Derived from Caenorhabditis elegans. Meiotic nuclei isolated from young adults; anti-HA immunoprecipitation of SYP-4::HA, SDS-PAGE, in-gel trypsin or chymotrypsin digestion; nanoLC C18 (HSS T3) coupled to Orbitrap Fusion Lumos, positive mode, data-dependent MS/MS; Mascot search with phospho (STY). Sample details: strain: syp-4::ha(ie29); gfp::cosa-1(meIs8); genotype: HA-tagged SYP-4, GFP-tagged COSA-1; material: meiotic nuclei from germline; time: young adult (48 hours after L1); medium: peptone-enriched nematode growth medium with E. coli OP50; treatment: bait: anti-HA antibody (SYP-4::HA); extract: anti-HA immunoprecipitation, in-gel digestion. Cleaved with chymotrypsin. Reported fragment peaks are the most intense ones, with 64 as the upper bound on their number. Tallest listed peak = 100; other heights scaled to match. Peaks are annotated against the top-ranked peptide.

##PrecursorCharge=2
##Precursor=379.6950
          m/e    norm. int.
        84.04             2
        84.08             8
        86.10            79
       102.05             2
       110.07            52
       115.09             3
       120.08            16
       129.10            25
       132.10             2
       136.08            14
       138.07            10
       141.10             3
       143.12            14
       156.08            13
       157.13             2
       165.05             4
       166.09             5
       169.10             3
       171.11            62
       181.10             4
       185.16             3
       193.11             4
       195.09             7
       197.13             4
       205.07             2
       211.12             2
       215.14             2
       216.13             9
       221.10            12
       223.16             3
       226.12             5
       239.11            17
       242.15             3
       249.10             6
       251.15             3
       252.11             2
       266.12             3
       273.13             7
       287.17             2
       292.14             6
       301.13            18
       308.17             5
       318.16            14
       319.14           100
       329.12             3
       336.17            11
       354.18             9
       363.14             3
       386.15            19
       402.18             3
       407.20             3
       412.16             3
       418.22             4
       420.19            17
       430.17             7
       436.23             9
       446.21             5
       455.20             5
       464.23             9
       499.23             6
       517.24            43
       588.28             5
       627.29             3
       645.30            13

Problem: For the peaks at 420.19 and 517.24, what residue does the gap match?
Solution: The spacing of 97.05 matches proline (P), whose residue mass is 97.05.

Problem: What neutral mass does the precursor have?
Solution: It comes to 757.375 Da, via (m/z − 1.00728) × 2.

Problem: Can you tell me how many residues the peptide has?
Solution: 7 residues in total.

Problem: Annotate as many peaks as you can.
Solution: 319.14: y2 +HY | 420.19: y3 +T | 517.24: y4 +P | 588.28: y5 +A | 645.30: y6 +G | 171.11: b2 +LG | 242.15: b3 +A | 301.13: y2-H2O | 402.18: y3-H2O | 499.23: y4-H2O | 627.29: y6-H2O | 143.12: a2 | 141.10: internal AP-CO | 169.10: internal AP | 211.12: internal TH-CO | 221.10: internal TH-H2O | 226.12: internal GAP | 239.11: internal TH | 318.16: internal PTH-H2O | 336.17: internal PTH | 407.20: internal APTH | 86.10: immonium L/I | 110.07: immonium H | 136.08: immonium Y

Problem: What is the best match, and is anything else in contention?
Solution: LGAPTHY, 0.99

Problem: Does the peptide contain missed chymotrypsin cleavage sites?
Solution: Uncut after L1; total 1.

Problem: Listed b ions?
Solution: b2 and b3.

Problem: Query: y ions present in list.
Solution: y2, y3, y4, y5 and y6.